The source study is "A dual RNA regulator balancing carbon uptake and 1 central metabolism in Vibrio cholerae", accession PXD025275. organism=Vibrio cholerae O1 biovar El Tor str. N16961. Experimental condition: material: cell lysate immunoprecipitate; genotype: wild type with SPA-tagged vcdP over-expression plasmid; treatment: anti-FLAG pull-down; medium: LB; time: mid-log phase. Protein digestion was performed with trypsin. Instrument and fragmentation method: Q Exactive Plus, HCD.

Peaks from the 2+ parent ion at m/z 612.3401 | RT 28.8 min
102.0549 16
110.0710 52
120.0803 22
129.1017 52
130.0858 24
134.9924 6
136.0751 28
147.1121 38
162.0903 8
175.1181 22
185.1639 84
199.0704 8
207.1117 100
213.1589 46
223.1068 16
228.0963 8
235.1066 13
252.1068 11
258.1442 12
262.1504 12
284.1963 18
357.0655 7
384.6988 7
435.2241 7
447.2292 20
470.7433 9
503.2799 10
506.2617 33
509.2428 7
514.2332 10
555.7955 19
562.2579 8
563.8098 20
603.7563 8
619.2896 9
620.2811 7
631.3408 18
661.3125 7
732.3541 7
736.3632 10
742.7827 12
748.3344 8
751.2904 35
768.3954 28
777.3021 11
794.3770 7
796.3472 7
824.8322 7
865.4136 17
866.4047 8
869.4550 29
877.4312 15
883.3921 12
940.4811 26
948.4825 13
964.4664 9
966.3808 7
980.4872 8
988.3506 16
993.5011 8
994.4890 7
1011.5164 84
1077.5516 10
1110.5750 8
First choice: IVAATHQNLEK
Confidence: confident
Mods: none | Formula: C53H90N16O17 | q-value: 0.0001 | Organism: Vibrio cholerae | Measured neutral mass: 1222.666 Da
Marked peaks: 102.0549 imm E, 110.0710 imm H, 129.1017 y1-H2O, 130.0858 y1-NH3, 147.1121 y1, 185.1639 a2, 213.1589 b2, 258.1442 y2-H2O, 284.1963 b3, 384.6988 y6^2, 435.2241 y7^2, 470.7433 y8^2, 503.2799 y4, 506.2617 y9^2, 555.7955 y10^2, 631.3408 y5, 768.3954 y6, 940.4811 y8, 993.5011 y9-H2O, 994.4890 y9-NH3, 1011.5164 y9, 1077.5516 b10, 1110.5750 y10